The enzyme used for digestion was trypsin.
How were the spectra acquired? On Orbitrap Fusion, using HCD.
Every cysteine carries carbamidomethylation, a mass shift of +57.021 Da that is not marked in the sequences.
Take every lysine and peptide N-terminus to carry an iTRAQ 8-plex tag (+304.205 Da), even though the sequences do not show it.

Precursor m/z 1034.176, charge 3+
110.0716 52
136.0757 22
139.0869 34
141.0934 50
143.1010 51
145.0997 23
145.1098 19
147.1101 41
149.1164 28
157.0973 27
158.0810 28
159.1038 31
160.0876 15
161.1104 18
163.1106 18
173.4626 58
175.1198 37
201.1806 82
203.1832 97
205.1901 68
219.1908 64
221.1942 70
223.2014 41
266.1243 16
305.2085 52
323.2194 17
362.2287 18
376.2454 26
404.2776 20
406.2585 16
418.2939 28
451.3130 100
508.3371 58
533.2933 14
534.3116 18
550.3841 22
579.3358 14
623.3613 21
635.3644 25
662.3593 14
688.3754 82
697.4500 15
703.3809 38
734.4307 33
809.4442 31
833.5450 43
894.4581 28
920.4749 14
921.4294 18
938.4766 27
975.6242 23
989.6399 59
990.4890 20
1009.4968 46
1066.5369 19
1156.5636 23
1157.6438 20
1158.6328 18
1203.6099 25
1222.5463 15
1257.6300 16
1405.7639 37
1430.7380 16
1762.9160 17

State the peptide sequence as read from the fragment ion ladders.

In neutral form, the 3+ precursor at m/z 1034.176 has a mass of 3099.506 Da.

In the y series, reading runs from the C-terminus and begins at water plus a proton (19.018):
y1 451.3130: +432.2952 = K(+304.21)
y2 508.3371: +57.0241 = G
y3 623.3613: +115.0242 = D
y4 809.4442: +186.0829 = W
y5 938.4766: +129.0324 = E
y6 1066.5369: +128.0603 = Q
y7 1203.6099: +137.0730 = H
y9 1430.7380: +227.1281 = tentatively A + R, or L/I + N, or Q + V, order unknown
Step from the final y ion to the whole peptide (MH+): 1669.78 = residues left unassigned

b series, N-terminal residue first, counted from a proton (1.007):
b1 406.2585: +405.2512 = T with the terminal +304.21
b2 534.3116: +128.0531 = Q
b3 635.3644: +101.0528 = T
b4 734.4307: +99.0663 = V
b5 894.4581: +160.0274 = C(+57.02)
b6 1009.4968: +115.0387 = D
b7 1156.5636: +147.0668 = F
b8 1257.6300: +101.0664 = T

From b 1257.6300, y 1430.7380 and the neutral mass: 413.15 = residues left unassigned

So far the sequence reads TQTVCDFT<gap 413.15><gap 227.1281>HQEWDGK, with masses in place of the unread parts.

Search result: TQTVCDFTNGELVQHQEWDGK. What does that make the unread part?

NGEL weighs 413.191, for the gap of 413.15.
VQ weighs 227.127, for the gap of 227.1281.
Peptide mass: 3099.518 Da (calculated).

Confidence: 0.99
Assigned peaks: 451.3130 is y1; 508.3371 is y2; 623.3613 is y3; 809.4442 is y4; 938.4766 is y5; 1066.5369 is y6; 1203.6099 is y7; 1430.7380 is y9; 406.2585 is b1; 534.3116 is b2; 635.3644 is b3; 734.4307 is b4; 894.4581 is b5; 1009.4968 is b6; 1156.5636 is b7; 1257.6300 is b8; 920.4749 is y5-H2O; 110.0716 is immonium H; 305.2085 is intact tag